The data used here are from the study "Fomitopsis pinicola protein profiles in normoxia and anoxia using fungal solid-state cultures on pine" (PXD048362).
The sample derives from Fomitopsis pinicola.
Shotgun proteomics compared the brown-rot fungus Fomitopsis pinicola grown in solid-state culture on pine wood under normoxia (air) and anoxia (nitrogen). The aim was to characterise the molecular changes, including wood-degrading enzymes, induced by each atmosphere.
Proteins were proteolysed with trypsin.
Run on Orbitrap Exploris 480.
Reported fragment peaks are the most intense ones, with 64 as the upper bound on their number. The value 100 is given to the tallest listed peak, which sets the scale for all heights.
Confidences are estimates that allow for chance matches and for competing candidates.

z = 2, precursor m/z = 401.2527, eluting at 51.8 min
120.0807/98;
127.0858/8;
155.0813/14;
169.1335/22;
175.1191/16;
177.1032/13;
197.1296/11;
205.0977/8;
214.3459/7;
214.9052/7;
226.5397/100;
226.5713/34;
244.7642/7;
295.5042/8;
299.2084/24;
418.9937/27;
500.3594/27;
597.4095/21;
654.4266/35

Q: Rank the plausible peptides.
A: {"FGPVLIR": 0.98}

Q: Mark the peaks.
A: immonium F 120.08; y6 654.43; y4 500.36; y5++ 299.21; internal-PV-CO 169.13; y5 597.41; y1 175.12; internal-GP 155.08; a2 177.10; internal-PV 197.13; internal-GP-CO 127.09; b2 205.10

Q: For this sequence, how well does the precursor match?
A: The calculated m/z comes out at 401.2527, for an error of 0.0 ppm.

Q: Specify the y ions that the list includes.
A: y1, y4, y5 and y6.

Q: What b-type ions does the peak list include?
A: b2.

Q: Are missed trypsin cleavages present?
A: Zero.